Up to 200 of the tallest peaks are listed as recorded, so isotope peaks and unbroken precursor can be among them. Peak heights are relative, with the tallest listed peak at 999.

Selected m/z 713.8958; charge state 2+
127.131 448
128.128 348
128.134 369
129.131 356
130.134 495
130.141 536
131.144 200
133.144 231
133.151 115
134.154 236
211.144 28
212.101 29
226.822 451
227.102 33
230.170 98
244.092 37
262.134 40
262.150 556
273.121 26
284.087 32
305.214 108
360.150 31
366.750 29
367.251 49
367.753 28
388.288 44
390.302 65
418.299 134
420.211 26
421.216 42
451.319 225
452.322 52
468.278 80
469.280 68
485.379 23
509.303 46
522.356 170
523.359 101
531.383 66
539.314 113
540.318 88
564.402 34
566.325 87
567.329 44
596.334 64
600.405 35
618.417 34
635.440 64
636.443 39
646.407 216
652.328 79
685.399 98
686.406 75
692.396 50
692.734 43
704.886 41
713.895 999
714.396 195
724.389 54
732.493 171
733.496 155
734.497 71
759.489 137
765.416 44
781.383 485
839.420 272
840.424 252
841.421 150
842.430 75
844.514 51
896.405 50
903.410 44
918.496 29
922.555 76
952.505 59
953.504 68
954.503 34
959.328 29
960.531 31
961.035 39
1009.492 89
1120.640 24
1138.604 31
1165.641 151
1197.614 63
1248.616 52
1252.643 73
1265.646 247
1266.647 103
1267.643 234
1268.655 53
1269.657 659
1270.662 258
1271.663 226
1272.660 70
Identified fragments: 262.15 is y2 +SR, 781.38 is y6, 896.41 is y7 +D, 1009.49 is y8 +L, 418.30 is b1 +[+304.2071]-L, 531.38 is b2 +L, 646.41 is b3 +D, 759.49 is b4 +L, 922.56 is b5 +Y, 1165.64 is b7 +QD, 360.15 is y3-NH3, 390.30 is a1, 618.42 is a3, 704.89 is p-H2O 2+, 713.90 is p 2+, 305.21 is whole tag, 127.13 is tag reporter, 128.13 is tag reporter, 128.13 is tag reporter, 129.13 is tag reporter, 130.13 is tag reporter, 130.14 is tag reporter, 131.14 is tag reporter, 133.14 is tag reporter, 133.15 is tag reporter, 134.15 is tag reporter, 714.40 is p 2+ isotope
Proposed sequence: [+304.2071]-LLDLYQDSR [0.99]
PTMs: a TMTpro tag on the N-terminus; Chemical formula: C57[13C]7H104N14[15N]2O20; Error: -1.3 ppm; Matched intensity: 51%; Bonds covered: 6 of 8; Precursor neutral mass: 1425.777 Da; Order not fixed by the main ion series: Q6-D7, S8-R9

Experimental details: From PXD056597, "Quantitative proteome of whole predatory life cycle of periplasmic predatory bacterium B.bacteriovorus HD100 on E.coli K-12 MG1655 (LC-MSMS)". organism=Bdellovibrio bacteriovorus HD100. Sample conditions: strain: HD100 and K-12 MG1655; material: cell pellet; genotype: wild type; medium: Ca/HEPES buffer. Enzyme used for proteolysis: trypsin. Recorded on Orbitrap Fusion Lumos.